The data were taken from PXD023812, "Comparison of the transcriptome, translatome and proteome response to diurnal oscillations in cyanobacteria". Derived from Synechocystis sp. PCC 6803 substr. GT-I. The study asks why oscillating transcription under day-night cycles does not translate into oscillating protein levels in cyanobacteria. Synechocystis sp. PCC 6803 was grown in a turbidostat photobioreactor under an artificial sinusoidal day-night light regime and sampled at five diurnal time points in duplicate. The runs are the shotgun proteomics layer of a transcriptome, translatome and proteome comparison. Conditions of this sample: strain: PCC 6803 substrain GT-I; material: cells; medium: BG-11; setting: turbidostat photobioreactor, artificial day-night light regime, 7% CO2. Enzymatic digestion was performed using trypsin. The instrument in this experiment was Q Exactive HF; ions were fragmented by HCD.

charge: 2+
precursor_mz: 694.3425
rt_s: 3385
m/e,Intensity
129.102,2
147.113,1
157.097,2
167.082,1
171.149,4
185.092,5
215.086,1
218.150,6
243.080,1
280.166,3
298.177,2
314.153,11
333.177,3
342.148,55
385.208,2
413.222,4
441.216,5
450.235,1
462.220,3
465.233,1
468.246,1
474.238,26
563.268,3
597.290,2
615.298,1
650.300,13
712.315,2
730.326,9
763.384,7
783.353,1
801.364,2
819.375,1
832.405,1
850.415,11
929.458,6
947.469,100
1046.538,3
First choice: C[+39.9949]VVVPSISTEDAK
Certainty: 0.75
Competing matches: nothing close
Interpreted peaks: y1-H2O at 129.102, y1 at 147.113, internal-PS-CO at 157.097, internal-PS-H2O at 167.082, internal-PS at 185.092, a2 at 215.086, y2 at 218.150, b2 at 243.080, internal-PSI-H2O at 280.166, internal-PSI at 298.177, a3 at 314.153, y3 at 333.177, b3 at 342.148, internal-PSIS at 385.208, a4 at 413.222, b4 at 441.216, y4 at 462.220, y9-H2O(2+) at 465.233, y9(2+) at 474.238, y5 at 563.268, internal-PSISTE at 615.298, y6 at 650.300, y7 at 763.384, y8-H2O at 832.405, y8 at 850.415, y9-H2O at 929.458, y9 at 947.469, y10 at 1046.538